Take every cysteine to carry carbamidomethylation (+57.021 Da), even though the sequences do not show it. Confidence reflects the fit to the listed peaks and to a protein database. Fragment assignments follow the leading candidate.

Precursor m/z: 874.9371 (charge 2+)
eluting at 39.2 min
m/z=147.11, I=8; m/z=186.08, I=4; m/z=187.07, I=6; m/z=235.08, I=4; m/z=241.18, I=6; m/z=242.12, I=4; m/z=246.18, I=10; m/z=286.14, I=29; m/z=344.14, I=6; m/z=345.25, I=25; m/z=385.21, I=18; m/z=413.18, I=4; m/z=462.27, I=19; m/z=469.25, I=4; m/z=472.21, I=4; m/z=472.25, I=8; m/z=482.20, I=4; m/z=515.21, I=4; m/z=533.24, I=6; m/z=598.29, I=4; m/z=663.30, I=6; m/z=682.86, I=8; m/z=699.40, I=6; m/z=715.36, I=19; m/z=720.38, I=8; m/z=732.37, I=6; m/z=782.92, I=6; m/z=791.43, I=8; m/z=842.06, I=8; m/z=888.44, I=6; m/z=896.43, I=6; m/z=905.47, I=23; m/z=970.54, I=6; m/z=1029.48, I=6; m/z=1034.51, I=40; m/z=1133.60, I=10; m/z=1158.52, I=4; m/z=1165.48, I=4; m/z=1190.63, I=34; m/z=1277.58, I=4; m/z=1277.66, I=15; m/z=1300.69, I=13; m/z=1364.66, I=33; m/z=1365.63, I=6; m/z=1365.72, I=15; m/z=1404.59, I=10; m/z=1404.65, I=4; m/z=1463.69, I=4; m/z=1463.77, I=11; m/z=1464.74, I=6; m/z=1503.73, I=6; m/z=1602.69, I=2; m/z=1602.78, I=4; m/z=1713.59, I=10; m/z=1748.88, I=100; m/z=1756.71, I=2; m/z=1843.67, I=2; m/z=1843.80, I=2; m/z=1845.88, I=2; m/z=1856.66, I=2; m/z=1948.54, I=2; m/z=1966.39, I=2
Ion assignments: 147.11 [y1], 246.18 [y2], 345.25 [y3], 720.38 [y6], 791.43 [y7], 905.47 [y8], 1034.51 [y9], 1133.60 [y10], 1190.63 [y11], 1277.66 [y12], 1364.66 [y13], 1463.77 [y14], 732.37 [y14++], 187.07 [b2], 286.14 [b3], 385.21 [b4], 472.25 [b5], 715.36 [b8], 1029.48 [b11], 1404.65 [b14], 1602.78 [b16], 888.44 [y8-NH3], 598.29 [b7-H2O], 1158.52 [b12-H2O], 1748.88 [p]
Proposed sequence: DAVVSSGVENAM[Oxidation]DIVVK
Certainty: secure
Other contenders: n/a
Modifications: oxidation on M12; Calculated monoisotopic mass: 1747.8662 Da; Matched intensity: 67%; Cleavages seen: 13 of 16; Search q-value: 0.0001; Precursor neutral mass: 1747.860 Da; Residues the ladder does not order: D1-A2, M12-I14

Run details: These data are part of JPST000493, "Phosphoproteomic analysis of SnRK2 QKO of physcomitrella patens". Sample conditions: organism: Physcomitrella patens. Proteins were cut into peptides with trypsin. Instrument used: TripleTOF 5600.